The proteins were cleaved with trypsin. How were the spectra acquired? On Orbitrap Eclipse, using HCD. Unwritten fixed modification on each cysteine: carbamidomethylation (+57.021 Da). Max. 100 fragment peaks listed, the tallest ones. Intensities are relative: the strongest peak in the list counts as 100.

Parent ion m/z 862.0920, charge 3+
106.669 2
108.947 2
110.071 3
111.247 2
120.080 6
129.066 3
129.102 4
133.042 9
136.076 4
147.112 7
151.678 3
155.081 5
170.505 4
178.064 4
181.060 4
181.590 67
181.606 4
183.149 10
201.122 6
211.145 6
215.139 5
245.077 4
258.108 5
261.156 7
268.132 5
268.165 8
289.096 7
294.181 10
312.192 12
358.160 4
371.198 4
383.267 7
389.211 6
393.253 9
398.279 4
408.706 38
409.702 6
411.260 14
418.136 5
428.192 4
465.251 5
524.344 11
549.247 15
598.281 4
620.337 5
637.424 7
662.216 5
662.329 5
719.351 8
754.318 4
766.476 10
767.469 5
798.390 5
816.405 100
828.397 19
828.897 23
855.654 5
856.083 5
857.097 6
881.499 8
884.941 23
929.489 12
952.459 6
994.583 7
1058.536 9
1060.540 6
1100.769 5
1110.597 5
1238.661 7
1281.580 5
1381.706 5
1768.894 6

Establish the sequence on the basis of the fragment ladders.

Precursor (3+) at m/z 862.0920: neutral mass 2583.254 Da.

The y ions, taken from the C-terminus, build up from water plus a proton (19.018):
y1 147.112: +128.094 = K
y 261.156: +114.044 = perhaps N, or G + G
y 389.211: +128.055 = Q
y 549.247: +160.036 = C(+57.02)
y 662.329: +113.082 = L/I
y 719.351: +57.022 = G
y 816.405: +97.054 = P
y 929.489: +113.084 = L/I
y 1058.536: +129.047 = E
From: last y ion; to: whole peptide (MH+); difference: 1525.73 = a gap of unknown composition

Beginning at a proton (1.007), read the b ions from the N-terminus:
b2 211.145: +210.138 = a mass that would fit L/I + P
b3 312.192: +101.047 = T
b4 411.260: +99.068 = V
b5 524.344: +113.084 = L/I
b6 637.424: +113.080 = L/I
b7 766.476: +129.052 = E
b8 881.499: +115.023 = D
b9 994.583: +113.084 = L/I
b11 1238.661: +244.078 = a mass that would fit D + E, or M(+15.99) + P

From b 1238.661, y 1058.536 and the neutral mass: 288.07 = a mass that would fit C(+57.02) + Q

Together the steps give [210.138 Da]TVLLEDL[244.078 Da][288.07 Da]ELPGLCQ[114.044 Da]K, with each open stretch written as its mass. L is written for L/I.

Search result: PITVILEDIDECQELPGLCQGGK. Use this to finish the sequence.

PI accounts for the 210.138 gap (calc. 210.137).
DE accounts for the 244.078 gap (calc. 244.070).
C[+57.0215]Q accounts for the 288.07 gap (calc. 288.089).
GG accounts for the 114.044 gap (calc. 114.043).
The peptide's calculated mass is 2583.256 Da.

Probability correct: 0.99
Fragment annotation: 129.102 [y1-18] | 133.042 [Imm-C(cam)] | 147.112 [y1] | 155.081 [PG internal] | 183.149 [a2] | 201.122 [TV internal] | 211.145 [b2] | 215.139 [IT internal] | 245.077 [ED internal] | 258.108 [QE internal] | 261.156 [y3] | 268.165 [LPG internal] | 289.096 [CQ internal] | 294.181 [b3-18] | 312.192 [b3] | 358.160 [LED internal] | 383.267 [a4] | 389.211 [y4] | 393.253 [b4-18] | 408.706 [y8^2] | 411.260 [b4] | 418.136 [ECQ internal] | 465.251 [y9^2] | 524.344 [b5] | 549.247 [y5] | 637.424 [b6] | 662.329 [y6] | 719.351 [y7] | 766.476 [b7] | 816.405 [y8] | 856.083 [prec-18^3] | 881.499 [b8] | 929.489 [y9] | 994.583 [b9] | 1058.536 [y10] | 1238.661 [b11]